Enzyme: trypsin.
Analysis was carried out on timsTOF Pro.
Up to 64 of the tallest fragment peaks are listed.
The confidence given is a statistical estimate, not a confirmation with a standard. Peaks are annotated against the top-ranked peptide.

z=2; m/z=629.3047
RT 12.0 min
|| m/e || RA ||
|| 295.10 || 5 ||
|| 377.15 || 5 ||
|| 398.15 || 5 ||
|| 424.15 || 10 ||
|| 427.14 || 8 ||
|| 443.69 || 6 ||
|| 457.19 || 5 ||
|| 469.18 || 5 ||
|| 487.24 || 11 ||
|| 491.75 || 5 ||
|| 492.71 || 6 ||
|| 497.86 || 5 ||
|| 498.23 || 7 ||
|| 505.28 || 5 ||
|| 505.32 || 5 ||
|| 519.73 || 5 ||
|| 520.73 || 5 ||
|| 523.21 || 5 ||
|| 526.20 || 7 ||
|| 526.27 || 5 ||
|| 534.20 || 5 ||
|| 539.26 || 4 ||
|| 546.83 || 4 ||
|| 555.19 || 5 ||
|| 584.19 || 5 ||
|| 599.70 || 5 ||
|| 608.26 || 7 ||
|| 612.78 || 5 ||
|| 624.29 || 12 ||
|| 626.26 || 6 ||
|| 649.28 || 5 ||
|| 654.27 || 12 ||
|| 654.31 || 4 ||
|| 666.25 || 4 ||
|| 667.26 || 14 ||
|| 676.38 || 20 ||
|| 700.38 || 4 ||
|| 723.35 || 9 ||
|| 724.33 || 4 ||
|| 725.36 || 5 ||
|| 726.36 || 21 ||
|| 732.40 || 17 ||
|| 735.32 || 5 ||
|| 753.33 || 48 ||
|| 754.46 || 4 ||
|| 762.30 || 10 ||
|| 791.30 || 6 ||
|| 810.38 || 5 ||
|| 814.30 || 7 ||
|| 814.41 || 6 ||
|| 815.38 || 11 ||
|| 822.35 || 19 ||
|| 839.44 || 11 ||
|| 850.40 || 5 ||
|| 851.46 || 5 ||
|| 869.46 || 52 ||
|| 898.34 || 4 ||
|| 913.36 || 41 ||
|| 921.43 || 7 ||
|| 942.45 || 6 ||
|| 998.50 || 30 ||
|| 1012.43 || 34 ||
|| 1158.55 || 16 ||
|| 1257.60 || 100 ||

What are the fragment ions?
[(505.28, "y4"), (732.40, "y7"), (869.46, "y8"), (998.50, "y9"), (1158.55, "y10"), (526.20, "b4"), (654.27, "b6"), (753.33, "b7"), (913.36, "b8"), (457.19, "b8++"), (1012.43, "b9"), (735.32, "b7-H2O"), (626.26, "a6"), (1257.60, "p"), (427.14, "internal-C[+57.0215]EH")]

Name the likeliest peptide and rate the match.
VC[+57.0215]EHGAVC[+57.0215]VVK, probability 99%